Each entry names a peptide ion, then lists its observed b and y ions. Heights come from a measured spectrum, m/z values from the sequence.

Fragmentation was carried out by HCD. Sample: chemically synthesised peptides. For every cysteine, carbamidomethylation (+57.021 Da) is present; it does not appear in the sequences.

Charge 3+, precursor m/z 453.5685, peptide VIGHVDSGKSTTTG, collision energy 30
177.087 <68> (y2)
213.160 <29> (b2)
278.135 <5> (y3)
311.171 <7> (b6 2+)
383.198 <4> (b8 2+)
407.240 <38> (b4)
447.246 <3> (b9 2+)
476.733 <14> (y10 2+)
490.762 <4> (b10 2+)
506.309 <14> (b5)
541.285 <5> (b11 2+)
545.262 <47> (y11 2+)
573.773 <100> (y12 2+)
591.809 <5> (b12 2+)
630.315 <78> (y13 2+)
651.331 <12> (y7)
708.367 <4> (b7)
738.363 <17> (y8)
765.389 <12> (b8)
853.390 <39> (y9)
893.484 <7> (b9)
952.458 <40> (y10)

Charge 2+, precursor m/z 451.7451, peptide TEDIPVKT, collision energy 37
231.098 <100> (b2)
248.160 <7> (y2)
279.186 <22> (y5 2+)
346.124 <30> (b3)
444.282 <9> (y4)
557.366 <52> (y5)
672.393 <10> (y6)

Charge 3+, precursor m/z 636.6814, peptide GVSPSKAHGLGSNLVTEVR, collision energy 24
157.097 <42> (b2)
175.119 <6> (y1)
244.129 <29> (b3)
274.187 <28> (y2)
382.706 <8> (b8 2+)
403.230 <6> (y3)
411.217 <11> (b9 2+)
459.256 <1> (y8 2+)
467.759 <18> (b10 2+)
496.270 <11> (b11 2+)
504.278 <42> (y4)
539.786 <7> (b12 2+)
544.309 <1> (y10 2+)
556.309 <17> (b6)
572.820 <6> (y11 2+)
596.807 <25> (b13 2+)
603.346 <56> (y5)
627.346 <1> (b7)
641.349 <4> (y12 2+)
653.349 <37> (b14 2+)
676.868 <4> (y13 2+)
702.883 <17> (b15 2+)
716.430 <17> (y6)
740.915 <3> (y14 2+)
764.405 <10> (b8)
784.431 <10> (y15 2+)
817.928 <14> (b17 2+)
821.426 <1> (b9)
830.473 <14> (y7)
832.958 <100> (y16 2+)
867.463 <6> (b18 2+)
876.474 <99> (y17 2+)
917.505 <11> (y8)
934.510 <3> (b10)
974.527 <29> (y9)
991.532 <1> (b11)
1087.611 <4> (y10)
1144.632 <8> (y11)
1281.691 <3> (y12)

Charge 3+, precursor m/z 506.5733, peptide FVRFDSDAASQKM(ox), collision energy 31
166.053 <9> (y1)
247.144 <8> (b2)
255.123 <11> (y4 2+)
290.642 <7> (y5 2+)
294.148 <46> (y2)
333.174 <6> (b5 2+)
376.690 <4> (b6 2+)
403.245 <8> (b3)
422.207 <14> (y3)
434.203 <27> (b7 2+)
469.722 <7> (b8 2+)
509.239 <73> (y4)
550.314 <3> (b4)
580.276 <42> (y5)
636.288 <3> (y11 2+)
651.313 <12> (y6)
665.341 <21> (b5)
676.833 <1> (b12 2+)
685.822 <3> (y12 2+)
752.373 <12> (b6)
766.340 <3> (y7)
867.400 <100> (b7)
938.437 <43> (b8)
1009.474 <7> (b9)

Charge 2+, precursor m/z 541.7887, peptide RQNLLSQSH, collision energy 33
156.077 <100> (y1)
243.109 <44> (y2)
256.651 <2> (b4 2+)
285.167 <2> (b2)
313.193 <3> (b5 2+)
342.687 <3> (y6 2+)
356.709 <4> (b6 2+)
371.167 <3> (y3)
399.210 <7> (b3)
458.199 <12> (y4)
512.294 <20> (b4)
571.283 <4> (y5)
625.378 <35> (b5)
712.410 <20> (b6)
840.469 <39> (b7)
927.501 <49> (b8)

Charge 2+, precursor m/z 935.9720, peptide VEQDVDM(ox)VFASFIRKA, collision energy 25
218.150 <9> (y2)
229.118 <21> (b2)
357.177 <18> (b3)
374.251 <38> (y3)
472.204 <54> (b4)
487.335 <20> (y4)
571.272 <30> (b5)
593.326 <4> (y10 2+)
634.404 <25> (y5)
650.840 <3> (y11 2+)
686.299 <37> (b6)
700.374 <34> (y12 2+)
721.436 <47> (y6)
757.887 <23> (y13 2+)
792.473 <46> (y7)
821.917 <100> (y14 2+)
827.401 <8> (b14 2+)
833.335 <18> (b7)
886.438 <35> (y15 2+)
891.448 <36> (b15 2+)
932.403 <29> (b8)
939.541 <83> (y8)
1038.609 <21> (y9)
1079.471 <11> (b9)
1150.509 <11> (b10)
1185.645 <37> (y10)
1300.672 <46> (y11)
1384.609 <4> (b12)
1399.740 <15> (y12)
1497.693 <4> (b13)
1514.767 <12> (y13)
1642.826 <4> (y14)

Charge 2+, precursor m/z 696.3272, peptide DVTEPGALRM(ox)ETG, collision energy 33
177.087 <8> (y2)
215.103 <65> (b2)
316.150 <38> (b3)
445.193 <5> (b4)
474.234 <100> (y9 2+)
609.266 <6> (y5)
722.350 <6> (y6)
793.387 <3> (y7)
850.409 <12> (y8)
947.461 <78> (y9)
1076.504 <5> (y10)
1177.552 <4> (y11)

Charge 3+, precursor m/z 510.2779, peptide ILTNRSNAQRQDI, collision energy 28
227.175 <8> (b2)
601.305 <4> (y10 2+)
651.829 <100> (y11 2+)
699.366 <8> (b12 2+)
708.371 <36> (y12 2+)